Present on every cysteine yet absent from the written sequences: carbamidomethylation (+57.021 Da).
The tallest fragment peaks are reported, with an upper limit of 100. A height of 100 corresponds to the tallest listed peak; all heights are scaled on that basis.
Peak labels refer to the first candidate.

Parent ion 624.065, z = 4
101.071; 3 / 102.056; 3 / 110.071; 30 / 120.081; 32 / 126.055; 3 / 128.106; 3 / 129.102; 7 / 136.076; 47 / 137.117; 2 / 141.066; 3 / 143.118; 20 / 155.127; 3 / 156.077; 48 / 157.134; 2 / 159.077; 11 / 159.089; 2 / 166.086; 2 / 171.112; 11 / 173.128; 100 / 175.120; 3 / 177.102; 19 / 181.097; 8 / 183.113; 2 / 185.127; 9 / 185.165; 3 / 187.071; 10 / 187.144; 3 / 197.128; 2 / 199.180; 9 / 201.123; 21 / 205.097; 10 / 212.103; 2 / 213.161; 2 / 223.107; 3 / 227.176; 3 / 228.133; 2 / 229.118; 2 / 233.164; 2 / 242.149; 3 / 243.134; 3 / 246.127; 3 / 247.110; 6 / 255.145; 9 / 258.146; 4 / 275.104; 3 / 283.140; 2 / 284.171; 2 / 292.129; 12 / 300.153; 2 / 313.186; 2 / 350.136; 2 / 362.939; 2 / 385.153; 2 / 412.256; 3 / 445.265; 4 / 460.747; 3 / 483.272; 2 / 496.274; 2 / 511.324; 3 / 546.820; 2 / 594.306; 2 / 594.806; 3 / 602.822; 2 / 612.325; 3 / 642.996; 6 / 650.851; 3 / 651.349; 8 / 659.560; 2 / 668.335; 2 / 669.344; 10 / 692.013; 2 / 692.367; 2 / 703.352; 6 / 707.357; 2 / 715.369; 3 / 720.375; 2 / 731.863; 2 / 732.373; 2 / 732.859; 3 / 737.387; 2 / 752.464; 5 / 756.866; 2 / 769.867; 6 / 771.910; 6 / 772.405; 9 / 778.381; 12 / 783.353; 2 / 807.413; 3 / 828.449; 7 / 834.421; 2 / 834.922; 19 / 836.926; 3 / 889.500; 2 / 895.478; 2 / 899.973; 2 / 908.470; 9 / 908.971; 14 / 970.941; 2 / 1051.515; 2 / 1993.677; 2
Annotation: 156.077 (y1), 255.145 (y2), 594.306 (y10^2+), 650.851 (y11^2+), 715.369 (y12^2+), 771.910 (y13^2+), 828.449 (y14^2+), 908.470 (y15^2+), 201.123 (b2), 258.146 (b3), 692.367 (y6-NH3), 183.113 (b2-H2O), 173.128 (a2), 143.118 (LG-CO internal), 159.077 (GE-CO internal), 171.112 (LG internal), 177.102 (GF-CO internal), 187.071 (GE internal), 199.180 (LL-CO internal), 205.097 (GF internal), 227.176 (LL internal), 228.133 (QV internal), 243.134 (LE internal), 292.129 (YQ internal), 300.153 (LGE internal), 350.136 (GEY internal), 101.071 (imm Q), 102.056 (imm E), 110.071 (imm H), 120.081 (imm F), 136.076 (imm Y), 594.806 (y10^2+ isotope), 772.405 (y13^2+ isotope), 908.971 (y15^2+ isotope)
Call: SLGEYQCLLELHGFHQVQVVH
Match probability: 99%
Explained intensity: 67%
Bond coverage: 10 of 20
Protein: Probable bifunctional dTTP/UTP pyrophosphatase/methyltransferase protein (ASMTL, O95671)
Protein positions: 586-606
Protein's organism: Homo sapiens
Measured neutral mass: 2492.231 Da
Residues whose order the peaks leave open: S1-L2, E4-Q6, H12-V19

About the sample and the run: Taxon: Homo sapiens. Sample details: material: formalin-fixed paraffin-embedded tumor tissue; clinical group: diffuse large B-cell lymphoma; mixed: patient tumor and super-SILAC cell line standard; extract: tryptic peptides, strong anion exchange fractionation. Tandem mass spectra were obtained by HCD.